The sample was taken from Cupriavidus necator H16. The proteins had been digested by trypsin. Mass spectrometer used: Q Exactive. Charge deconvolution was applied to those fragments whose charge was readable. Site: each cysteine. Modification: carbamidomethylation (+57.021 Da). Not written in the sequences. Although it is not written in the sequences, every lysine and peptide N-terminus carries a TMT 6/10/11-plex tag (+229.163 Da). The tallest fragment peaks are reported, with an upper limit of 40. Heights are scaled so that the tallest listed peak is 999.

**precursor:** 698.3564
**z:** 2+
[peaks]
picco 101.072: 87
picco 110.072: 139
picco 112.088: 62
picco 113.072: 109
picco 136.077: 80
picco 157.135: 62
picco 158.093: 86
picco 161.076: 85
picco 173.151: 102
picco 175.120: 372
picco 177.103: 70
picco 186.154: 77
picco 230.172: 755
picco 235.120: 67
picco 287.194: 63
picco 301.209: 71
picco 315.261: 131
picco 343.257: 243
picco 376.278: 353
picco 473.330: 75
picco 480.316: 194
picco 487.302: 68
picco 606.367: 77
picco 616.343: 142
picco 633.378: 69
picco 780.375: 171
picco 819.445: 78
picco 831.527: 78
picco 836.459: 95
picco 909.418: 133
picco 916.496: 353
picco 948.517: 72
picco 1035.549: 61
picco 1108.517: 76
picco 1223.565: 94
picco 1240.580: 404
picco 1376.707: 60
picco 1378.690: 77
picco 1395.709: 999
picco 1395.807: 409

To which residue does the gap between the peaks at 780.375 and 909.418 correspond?
Spacing 129.043 -> glutamate (E), residue mass 129.043.

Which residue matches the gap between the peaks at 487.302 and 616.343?
Delta = 129.041; match: glutamate (E) (residue mass 129.043).

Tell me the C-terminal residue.
Arginine (R)

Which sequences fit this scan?
GYQSDEAQLR - confident

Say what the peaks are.
ion	m/z
y1	175.120
y4	487.302
y5	616.343
b1	287.194
b5	780.375
b6	909.418
b8	1108.517
y1-NH3	158.093
parent	1395.709
immonium Q	101.072
immonium R-NH3	112.088
immonium Y	136.077
whole tag	230.172